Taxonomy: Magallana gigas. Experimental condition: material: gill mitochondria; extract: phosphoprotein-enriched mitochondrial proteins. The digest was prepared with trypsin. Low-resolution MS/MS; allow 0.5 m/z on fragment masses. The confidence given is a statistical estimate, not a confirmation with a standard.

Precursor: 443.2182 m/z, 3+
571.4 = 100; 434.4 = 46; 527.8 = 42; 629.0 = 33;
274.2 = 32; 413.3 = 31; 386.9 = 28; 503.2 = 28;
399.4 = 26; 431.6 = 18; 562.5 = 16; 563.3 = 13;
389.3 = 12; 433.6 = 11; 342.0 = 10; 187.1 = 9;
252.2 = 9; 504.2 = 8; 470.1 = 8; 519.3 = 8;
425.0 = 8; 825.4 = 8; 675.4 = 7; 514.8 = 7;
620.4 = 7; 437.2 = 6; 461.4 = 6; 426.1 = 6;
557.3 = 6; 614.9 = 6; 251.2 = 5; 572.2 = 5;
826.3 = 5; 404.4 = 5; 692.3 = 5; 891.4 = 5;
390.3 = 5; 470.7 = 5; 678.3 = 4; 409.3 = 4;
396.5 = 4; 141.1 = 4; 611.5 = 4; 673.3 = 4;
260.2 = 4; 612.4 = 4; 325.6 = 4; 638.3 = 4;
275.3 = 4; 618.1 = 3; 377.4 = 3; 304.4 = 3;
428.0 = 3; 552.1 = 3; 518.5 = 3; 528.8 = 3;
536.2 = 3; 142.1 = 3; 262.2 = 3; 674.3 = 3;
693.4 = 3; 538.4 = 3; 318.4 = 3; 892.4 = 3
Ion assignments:
- 274.2: y2
- 389.3: y3
- 503.2: y4
- 252.2: y4(2+)
- 891.4: y8
- 514.8: y9(2+)
- 571.4: y10(2+)
- 629.0: y11(2+)
- 187.1: b2
- 678.3: b7
- 825.4: b8
- 413.3: b8(2+)
- 470.1: b9(2+)
- 527.8: b10(2+)
- 562.5: y10-18(2+)
- 504.2: y4 isotope
- 826.3: b8 isotope
- 892.4: y8 isotope
Potential peptides: {"ADLHPSGFNDVR": "high, 99%"}
Chemical formula: C57H86N18O19
Mass error: +0.8 ppm
Intensity explained: 53%
Bond coverage: 8 of 11
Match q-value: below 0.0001
Precursor neutral mass: 1326.633 Da
Residues whose order the peaks leave open: P5-G7, V11-R12